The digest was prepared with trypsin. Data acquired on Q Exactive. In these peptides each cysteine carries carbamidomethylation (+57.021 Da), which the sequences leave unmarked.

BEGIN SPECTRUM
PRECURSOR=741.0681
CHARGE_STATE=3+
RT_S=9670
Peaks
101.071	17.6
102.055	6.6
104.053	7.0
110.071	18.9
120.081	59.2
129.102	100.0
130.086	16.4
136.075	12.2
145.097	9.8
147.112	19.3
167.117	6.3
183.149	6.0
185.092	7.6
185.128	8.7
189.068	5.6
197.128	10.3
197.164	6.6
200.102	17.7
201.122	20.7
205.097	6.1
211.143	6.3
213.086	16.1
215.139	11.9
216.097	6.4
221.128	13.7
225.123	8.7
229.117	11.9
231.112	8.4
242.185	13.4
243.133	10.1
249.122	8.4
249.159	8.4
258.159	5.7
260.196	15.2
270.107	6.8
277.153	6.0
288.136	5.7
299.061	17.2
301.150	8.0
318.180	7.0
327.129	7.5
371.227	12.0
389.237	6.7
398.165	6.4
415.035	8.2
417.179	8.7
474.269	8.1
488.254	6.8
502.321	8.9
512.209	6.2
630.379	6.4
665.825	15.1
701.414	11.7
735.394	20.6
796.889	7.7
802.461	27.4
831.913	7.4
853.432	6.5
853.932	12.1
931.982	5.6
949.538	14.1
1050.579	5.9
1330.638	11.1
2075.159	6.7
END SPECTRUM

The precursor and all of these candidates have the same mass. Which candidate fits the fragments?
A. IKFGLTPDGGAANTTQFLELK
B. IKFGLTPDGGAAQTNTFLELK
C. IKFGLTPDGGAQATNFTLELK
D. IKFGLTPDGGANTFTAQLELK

Answer: D (IKFGLTPDGGANTFTAQLELK). b and y ions matched to peaks: 6 for A, 6 for B, 6 for C and 11 for D.

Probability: 99%
Fragment annotation:
- y1, 147.112
- y2, 260.196
- y3, 389.237
- y4, 502.321
- y5, 630.379
- y6, 701.414
- y7, 802.461
- y8, 949.538
- y9, 1050.579
- y16^2+, 831.913
- b2, 242.185
- y1-18, 129.102
- y1-17, 130.086
- y3-18, 371.227
- precursor-17^3+, 735.394
- PDG internal, 270.107
- TAQ internal, 301.150
- FGL internal, 318.180
- PDGG internal, 327.129
- PDGGA internal, 398.165
- PDGGAN internal, 512.209
- Q immonium, 101.071
- E immonium, 102.055
- F immonium, 120.081